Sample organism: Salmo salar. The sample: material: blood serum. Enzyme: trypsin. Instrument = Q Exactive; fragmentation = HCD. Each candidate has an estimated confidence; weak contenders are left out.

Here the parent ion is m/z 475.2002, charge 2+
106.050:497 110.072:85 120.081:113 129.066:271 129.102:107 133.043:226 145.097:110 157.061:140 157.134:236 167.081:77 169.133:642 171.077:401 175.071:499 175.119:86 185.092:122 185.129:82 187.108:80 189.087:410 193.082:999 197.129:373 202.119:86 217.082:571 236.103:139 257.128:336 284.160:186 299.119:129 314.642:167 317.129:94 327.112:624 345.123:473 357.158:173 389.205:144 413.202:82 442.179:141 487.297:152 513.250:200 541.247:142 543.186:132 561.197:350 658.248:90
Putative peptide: TDPSC(cam)PVSS (confident)
Mods: carbamidomethylation on C5
Molecular formula: C37H60N10O17S
Calculated mass: 948.3859 Da
Precursor error: -0.0 ppm
Cleavages seen: 5 of 8
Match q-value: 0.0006
Identified fragments: 106.050 (y1), 133.043 (imm. C(cam)), 175.071 (y2-H2O), 189.087 (a2), 193.082 (y2), 217.082 (b2), 284.160 (internal-PVS), 327.112 (internal-PSC(cam)-H2O), 345.123 (internal-PSC(cam)), 357.158 (internal-C(cam)PV), 389.205 (y4), 541.247 (internal-PSC(cam)PV), 543.186 (b5-H2O), 561.197 (b5), 658.248 (b6)